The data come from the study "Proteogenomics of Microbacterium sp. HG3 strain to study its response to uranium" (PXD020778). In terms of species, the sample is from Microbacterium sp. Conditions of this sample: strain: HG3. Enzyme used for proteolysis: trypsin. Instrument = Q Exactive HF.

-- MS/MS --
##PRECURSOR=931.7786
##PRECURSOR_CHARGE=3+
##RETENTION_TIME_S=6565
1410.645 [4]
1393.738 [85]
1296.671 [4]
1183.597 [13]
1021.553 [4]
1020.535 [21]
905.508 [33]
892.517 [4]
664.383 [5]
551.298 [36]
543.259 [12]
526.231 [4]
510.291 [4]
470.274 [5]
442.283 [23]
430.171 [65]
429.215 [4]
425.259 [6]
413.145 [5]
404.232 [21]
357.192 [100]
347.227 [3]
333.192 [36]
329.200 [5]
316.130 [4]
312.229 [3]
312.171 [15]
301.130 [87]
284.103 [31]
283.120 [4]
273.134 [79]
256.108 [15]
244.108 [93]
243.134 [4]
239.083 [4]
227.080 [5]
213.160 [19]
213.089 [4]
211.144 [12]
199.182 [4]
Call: NWELVSGERPTDEEMENLIFAWK (prob. 0.90)
Elemental formula: C125H185N31O40S
Precursor error: +0.9 ppm
Explained intensity: 47%
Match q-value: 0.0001
Observed mass: 2792.314 Da
Ion assignments: int(LV) = 213.16 | int(EL) = 243.13 | a2 = 273.13 | b2-H2O = 283.12 | b2-NH3 = 284.10 | b2 = 301.13 | int(WE) = 316.13 | y2 = 333.19 | y3 = 404.23 | b3-NH3 = 413.15 | int(WEL) = 429.22 | b3 = 430.17 | b4-NH3 = 526.23 | b4 = 543.26 | y4 = 551.30 | y5 = 664.38